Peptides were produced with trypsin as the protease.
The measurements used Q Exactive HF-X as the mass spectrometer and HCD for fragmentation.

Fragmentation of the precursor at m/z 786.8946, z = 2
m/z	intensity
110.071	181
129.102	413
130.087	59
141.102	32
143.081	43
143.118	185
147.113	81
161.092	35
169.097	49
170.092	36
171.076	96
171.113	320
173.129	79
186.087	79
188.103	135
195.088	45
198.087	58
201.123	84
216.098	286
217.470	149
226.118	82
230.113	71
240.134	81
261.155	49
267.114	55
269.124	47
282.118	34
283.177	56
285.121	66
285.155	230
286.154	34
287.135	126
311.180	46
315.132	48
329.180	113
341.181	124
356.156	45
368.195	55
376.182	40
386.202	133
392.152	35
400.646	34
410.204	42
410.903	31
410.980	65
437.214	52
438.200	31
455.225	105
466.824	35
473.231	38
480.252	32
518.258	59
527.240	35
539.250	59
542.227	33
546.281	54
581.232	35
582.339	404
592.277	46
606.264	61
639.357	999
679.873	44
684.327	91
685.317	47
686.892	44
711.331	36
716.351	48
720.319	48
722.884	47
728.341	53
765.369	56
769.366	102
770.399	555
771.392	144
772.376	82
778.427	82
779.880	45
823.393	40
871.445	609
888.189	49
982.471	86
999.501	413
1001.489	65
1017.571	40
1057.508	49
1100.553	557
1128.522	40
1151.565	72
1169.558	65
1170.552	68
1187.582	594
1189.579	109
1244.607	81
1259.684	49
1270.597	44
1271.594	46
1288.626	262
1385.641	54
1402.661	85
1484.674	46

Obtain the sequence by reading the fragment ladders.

The precursor, m/z 786.8946 with charge state 2+, has neutral mass 1571.775 Da.

y ladder (C-terminus first), start = water + proton (19.018):
y2 161.092: +142.074 = possibly A + A
y4 329.180: +168.088 = perhaps A + P (order unknown)
y6 582.339: +253.159 = perhaps P + R (order unknown)
y7 639.357: +57.018 = G
y8 770.399: +131.042 = M
y9 871.445: +101.046 = T
y10 999.501: +128.056 = Q
y11 1100.553: +101.052 = T
y12 1187.582: +87.029 = S
y13 1288.626: +101.044 = T
y14 1402.661: +114.035 = N
MH+ - last y ion: 170.12 = perhaps A + V, or G + L/I (order unknown)

b series, read from the N-terminus, starting from a proton (1.007):
b2 171.113: +170.106 = perhaps A + V, or G + L/I (order unknown)
b3 285.155: +114.042 = N
b4 386.202: +101.047 = T
b5 473.231: +87.029 = S
b(n) 1244.607: +771.376 = a stretch that the mass alone does not identify

These singly charged ions give only part of the sequence: [170.106 Da]NTSTQTMG[253.159 Da][168.088 Da][142.074 Da].

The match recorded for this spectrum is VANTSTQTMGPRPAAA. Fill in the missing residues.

VA accounts for the 170.106 gap (calc. 170.106).
PR accounts for the 253.159 gap (calc. 253.154).
PA accounts for the 168.088 gap (calc. 168.090).
AA accounts for the 142.074 gap (calc. 142.074).
The whole peptide comes to 1571.773 Da, against 1571.775 measured.

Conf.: secure
Fragment ions:
int. PA-28 141.102
y2-18 143.081
a2 143.118
y2 161.092
int. PA 169.097
b2 171.113
int. AN 186.087
int. NT-28 188.103
int. NT-18 198.087
int. NT 216.098
int. TQ 230.113
int. PAA 240.134
int. ANT-18 269.124
b3 285.155
int. ANT 287.135
int. GPR 311.180
y4 329.180
b4-18 368.195
b4 386.202
b5-18 455.225
b5 473.231
y6 582.339
y7 639.357
b7-18 684.327
b7-17 685.317
y8 770.399
y9 871.445
y10-17 982.471
y10 999.501
y11 1100.553
y12-18 1169.558
y12-17 1170.552
y12 1187.582
b12 1244.607
y13-17 1271.594
y13 1288.626
y14-17 1385.641
y14 1402.661